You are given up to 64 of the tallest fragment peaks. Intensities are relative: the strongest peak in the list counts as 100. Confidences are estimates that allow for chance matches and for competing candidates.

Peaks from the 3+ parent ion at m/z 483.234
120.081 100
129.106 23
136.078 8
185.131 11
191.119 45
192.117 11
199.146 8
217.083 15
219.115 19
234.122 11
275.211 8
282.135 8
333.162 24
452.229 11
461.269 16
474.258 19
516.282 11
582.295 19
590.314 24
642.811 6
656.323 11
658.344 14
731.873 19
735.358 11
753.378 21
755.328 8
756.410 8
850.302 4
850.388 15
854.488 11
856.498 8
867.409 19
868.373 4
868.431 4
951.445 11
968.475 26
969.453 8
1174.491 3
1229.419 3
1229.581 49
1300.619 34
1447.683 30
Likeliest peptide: FANFTNYEDAKK
Certainty: 0.99
Modified residues: none | Formula: C66H94N16O21 | Theoretical neutral mass: 1446.6779 Da | Explained intensity: 61% | Bonds covered: 8 of 11 | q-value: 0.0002
Fragment ions: 120.081: F immonium, 136.078: Y immonium, 191.119: a_2, 219.115: b_2, 275.211: y_2, 461.269: y_4, 590.314: y_5, 735.358: y_6-H2O, 753.378: y_6, 850.388: y_7-NH3, 867.409: y_7, 951.445: y_8-NH3, 968.475: y_8, 1229.581: y_10, 1300.619: y_11, 1447.683: precursor

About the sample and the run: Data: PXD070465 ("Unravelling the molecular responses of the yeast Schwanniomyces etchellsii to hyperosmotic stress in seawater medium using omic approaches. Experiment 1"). Recorded for this sample: organism: Schwanniomyces etchellsii; strain: CECT 11406; material: yeast cells. The digesting enzyme was trypsin. Spectrometer: TripleTOF 6600+.